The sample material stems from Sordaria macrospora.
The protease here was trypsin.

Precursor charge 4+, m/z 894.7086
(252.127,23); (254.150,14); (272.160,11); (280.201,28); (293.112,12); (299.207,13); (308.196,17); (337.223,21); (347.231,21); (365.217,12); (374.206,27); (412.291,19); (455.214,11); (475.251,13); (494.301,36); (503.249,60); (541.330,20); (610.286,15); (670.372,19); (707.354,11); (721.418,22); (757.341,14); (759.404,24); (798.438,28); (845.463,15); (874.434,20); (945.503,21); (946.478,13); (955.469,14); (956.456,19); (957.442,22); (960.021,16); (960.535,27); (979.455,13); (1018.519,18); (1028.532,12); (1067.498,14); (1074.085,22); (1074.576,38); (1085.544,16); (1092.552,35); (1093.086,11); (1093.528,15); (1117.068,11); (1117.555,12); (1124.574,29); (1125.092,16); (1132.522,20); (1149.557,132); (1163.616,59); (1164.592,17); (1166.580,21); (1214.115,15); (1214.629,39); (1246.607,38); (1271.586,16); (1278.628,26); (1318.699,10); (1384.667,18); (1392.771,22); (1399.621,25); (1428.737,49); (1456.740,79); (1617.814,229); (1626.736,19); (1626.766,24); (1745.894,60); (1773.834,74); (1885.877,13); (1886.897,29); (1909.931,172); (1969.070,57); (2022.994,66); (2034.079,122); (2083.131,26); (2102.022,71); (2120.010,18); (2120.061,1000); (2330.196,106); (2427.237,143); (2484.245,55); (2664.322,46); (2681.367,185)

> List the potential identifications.
LGKIEEQFM[Oxidation]GPPIPLYEPLEDGRNDNIFISK (prob. 0.99)

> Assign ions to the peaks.
293.11: int. YE; 299.21: b3; 308.20: int. PPI; 347.23: y3; 365.22: int. GPPI; 374.21: int. PLY; 412.29: b4; 455.21: int. PLED; 494.30: y4; 503.25: int. PLYE; 541.33: b5; 670.37: b6; 707.35: y18^3; 721.42: y6; 798.44: b7; 945.50: b8; 946.48: y16-18^2; 955.47: y16^2; 1028.53: b18^2; 1092.55: b9; 1117.07: y19^2; 1132.52: b10-17; 1149.56: b10; 1163.62: y10; 1214.12: y21^2; 1246.61: b11; 1278.63: y11; 1456.74: b13; 1617.81: y14; 1909.93: y16; 2022.99: y17; 2102.02: y18-18; 2120.06: y18; 2330.20: y20; 2427.24: y21; 2484.25: y22

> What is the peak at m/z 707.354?
The ion observed at m/z 707.354 is y18^3. It represents the last 18 residues (PLYEPLEDGRNDNIFISK), charge 3+.

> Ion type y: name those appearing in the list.
y3, y4, y6, y10, y11, y14, y16, y17, y18, y19, y20, y21 and y22.

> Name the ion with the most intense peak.
The ion y18 gives the peak at m/z 2120.061; it corresponds to the last 18 residues (PLYEPLEDGRNDNIFISK), charge 1+.